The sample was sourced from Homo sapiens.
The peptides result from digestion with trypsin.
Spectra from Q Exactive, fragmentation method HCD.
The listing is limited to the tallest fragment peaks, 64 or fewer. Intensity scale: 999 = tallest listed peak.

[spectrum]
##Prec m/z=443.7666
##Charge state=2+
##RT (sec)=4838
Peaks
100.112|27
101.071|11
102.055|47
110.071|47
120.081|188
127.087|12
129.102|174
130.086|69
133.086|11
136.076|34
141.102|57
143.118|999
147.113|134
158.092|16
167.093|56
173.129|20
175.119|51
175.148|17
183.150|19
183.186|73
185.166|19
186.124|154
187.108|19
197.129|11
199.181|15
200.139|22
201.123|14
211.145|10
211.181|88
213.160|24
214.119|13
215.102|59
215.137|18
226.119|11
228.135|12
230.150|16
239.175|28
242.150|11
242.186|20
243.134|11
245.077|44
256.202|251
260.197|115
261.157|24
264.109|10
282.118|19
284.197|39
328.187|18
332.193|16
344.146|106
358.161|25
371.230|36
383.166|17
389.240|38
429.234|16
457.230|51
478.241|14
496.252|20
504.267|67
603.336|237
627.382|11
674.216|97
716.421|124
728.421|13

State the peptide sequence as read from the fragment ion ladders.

With m/z 443.7666 and charge 2+, the precursor has a neutral mass of 885.519 Da.

For the y series, read from the C-terminus and start from water plus a proton (19.018):
y1 147.113: +128.095 = K
y2 260.197: +113.084 = L/I
y3 389.240: +129.043 = E
y4 504.267: +115.027 = D
y5 603.336: +99.069 = V
y6 716.421: +113.085 = L/I
Remainder from the last y ion to MH+: 170.10 = L/I with the terminal +57.02

Calculated mass 885.517 Da; matched peptide (+57.02)-IIVDELK. The ladders do not distinguish L from I.

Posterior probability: 90%
Assignments: 102.055 [Imm-E], 129.102 [y1-H2O], 130.086 [y1-NH3], 143.118 [a1], 147.113 [y1], 185.166 [internal IV-CO], 187.108 [internal VD-CO], 213.160 [internal IV], 215.102 [internal VD], 242.186 [y2-H2O], 243.134 [internal EL], 245.077 [internal DE], 256.202 [a2], 260.197 [y2], 284.197 [b2], 328.187 [internal IVD], 344.146 [internal VDE], 358.161 [internal DEL], 371.230 [y3-H2O], 389.240 [y3], 457.230 [internal IVDE], 504.267 [y4], 603.336 [y5], 716.421 [y6]